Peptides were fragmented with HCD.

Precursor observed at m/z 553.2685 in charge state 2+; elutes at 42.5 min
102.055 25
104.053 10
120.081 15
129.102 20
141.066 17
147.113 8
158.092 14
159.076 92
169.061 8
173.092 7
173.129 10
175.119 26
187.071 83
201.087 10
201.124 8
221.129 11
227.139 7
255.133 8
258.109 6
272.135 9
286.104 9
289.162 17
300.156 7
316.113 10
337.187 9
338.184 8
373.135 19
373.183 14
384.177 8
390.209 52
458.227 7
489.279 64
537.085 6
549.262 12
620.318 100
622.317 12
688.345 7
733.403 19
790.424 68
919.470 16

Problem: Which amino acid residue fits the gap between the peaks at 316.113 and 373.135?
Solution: A difference of 57.022 is observed; it matches glycine (G), residue mass 57.021.

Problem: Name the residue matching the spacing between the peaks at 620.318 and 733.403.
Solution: A gap of 113.085 fits leucine or isoleucine (L/I), residue mass 113.084.

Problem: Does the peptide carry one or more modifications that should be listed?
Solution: No modification to report.

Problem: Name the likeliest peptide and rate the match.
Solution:
- DAEGLMVTGGR	99%

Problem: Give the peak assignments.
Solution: y1 at 175.119, y3 at 289.162, y4 at 390.209, y5 at 489.279, y6 at 620.318, y7 at 733.403, y8 at 790.424, y9 at 919.470, b2 at 187.071, b3 at 316.113, b4 at 373.135, y1-NH3 at 158.092, y3-NH3 at 272.135, y4-NH3 at 373.183, b2-H2O at 169.061, a2 at 159.076, AE-CO internal at 173.092, VT-CO internal at 173.129, AE internal at 201.087, VT internal at 201.124, AEG internal at 258.109, EGL internal at 300.156, immonium E at 102.055, immonium M at 104.053